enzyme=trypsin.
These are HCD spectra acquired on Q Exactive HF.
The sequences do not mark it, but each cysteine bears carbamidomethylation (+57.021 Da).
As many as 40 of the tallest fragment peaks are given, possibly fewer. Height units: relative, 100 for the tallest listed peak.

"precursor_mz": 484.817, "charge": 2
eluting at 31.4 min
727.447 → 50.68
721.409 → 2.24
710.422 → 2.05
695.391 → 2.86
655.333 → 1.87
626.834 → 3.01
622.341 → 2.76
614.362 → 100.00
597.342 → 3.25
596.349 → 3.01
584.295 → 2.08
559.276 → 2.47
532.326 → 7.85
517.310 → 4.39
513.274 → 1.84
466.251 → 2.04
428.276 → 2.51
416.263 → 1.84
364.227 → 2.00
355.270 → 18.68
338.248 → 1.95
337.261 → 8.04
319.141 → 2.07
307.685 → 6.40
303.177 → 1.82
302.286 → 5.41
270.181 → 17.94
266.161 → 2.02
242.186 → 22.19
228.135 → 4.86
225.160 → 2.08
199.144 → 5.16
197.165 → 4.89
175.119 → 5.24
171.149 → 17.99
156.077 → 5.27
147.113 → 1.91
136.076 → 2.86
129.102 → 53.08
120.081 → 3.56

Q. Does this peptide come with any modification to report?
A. None.

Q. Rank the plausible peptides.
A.
- LKLPTLGAR, probability 99%

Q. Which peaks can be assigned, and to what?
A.
y6: 614.362
y7: 727.447
b2: 242.186
b3: 355.270
b3-H2O: 337.261
y6++: 307.685
y1: 175.119
y5: 517.310
y6-NH3: 597.342
y6-H2O: 596.349
y8++: 428.276
b2-NH3: 225.160
y7-NH3: 710.422
y7++: 364.227
y4: 416.263
y3: 303.177

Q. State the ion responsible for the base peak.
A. mz=614.362; ion=y6; description=the last 6 residues (PTLGAR), charge 1+